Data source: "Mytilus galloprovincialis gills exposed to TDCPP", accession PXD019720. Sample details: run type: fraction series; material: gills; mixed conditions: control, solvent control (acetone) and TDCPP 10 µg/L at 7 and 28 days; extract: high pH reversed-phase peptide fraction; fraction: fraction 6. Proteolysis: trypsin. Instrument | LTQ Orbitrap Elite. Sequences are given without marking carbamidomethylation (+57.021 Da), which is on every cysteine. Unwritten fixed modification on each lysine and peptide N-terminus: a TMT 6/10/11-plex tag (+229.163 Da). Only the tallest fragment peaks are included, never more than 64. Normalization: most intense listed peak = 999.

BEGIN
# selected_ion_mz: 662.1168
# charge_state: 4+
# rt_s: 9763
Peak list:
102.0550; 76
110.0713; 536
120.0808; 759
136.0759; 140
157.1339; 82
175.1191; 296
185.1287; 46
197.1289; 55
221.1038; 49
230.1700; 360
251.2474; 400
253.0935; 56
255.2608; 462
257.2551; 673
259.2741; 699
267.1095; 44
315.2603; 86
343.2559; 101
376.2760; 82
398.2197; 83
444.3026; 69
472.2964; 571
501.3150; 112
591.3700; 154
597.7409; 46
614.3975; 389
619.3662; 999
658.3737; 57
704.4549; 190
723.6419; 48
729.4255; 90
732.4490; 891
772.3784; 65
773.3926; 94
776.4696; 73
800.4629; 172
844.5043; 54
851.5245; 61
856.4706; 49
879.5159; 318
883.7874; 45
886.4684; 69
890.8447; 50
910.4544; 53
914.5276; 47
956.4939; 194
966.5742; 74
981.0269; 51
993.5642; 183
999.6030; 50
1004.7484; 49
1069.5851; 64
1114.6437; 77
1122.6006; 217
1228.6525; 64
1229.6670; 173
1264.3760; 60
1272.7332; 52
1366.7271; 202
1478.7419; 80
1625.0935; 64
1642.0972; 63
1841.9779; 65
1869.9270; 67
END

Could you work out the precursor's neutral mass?
2644.438 Da, the result of (m/z minus 1.00728) times 4.

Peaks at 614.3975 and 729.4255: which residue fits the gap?
The residue mass of aspartate (D) is 115.0269, which matches the gap of 115.0280.

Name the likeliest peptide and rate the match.
IEFLFNEHDNKADIAAAIR 99%

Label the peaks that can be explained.
y1 = 175.12 | y5 = 501.32 | y6 = 614.40 | y7 = 729.43 | y8 = 800.46 | b1 = 343.26 | b2 = 472.30 | b3 = 619.37 | b4 = 732.45 | b5 = 879.52 | b6 = 993.56 | b7 = 1122.60 | a1 = 315.26 | a2 = 444.30 | a3 = 591.37 | a4 = 704.45 | a5 = 851.52 | internal IA-28 = 157.13 | internal IA = 185.13 | internal HD = 253.09 | internal EH = 267.11 | internal DNKA = 658.37 | E immonium = 102.06 | H immonium = 110.07 | F immonium = 120.08 | whole tag = 230.17

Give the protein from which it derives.
Collagen, type VI, alpha (MGAL_10B046108, A0A8B6EL31), residues 501 to 519.

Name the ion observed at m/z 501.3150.
Ion: y5. m/z: 501.3150. Corresponds to the last 5 residues (AAAIR), charge 1+.

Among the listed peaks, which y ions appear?
y1, y5, y6, y7 and y8.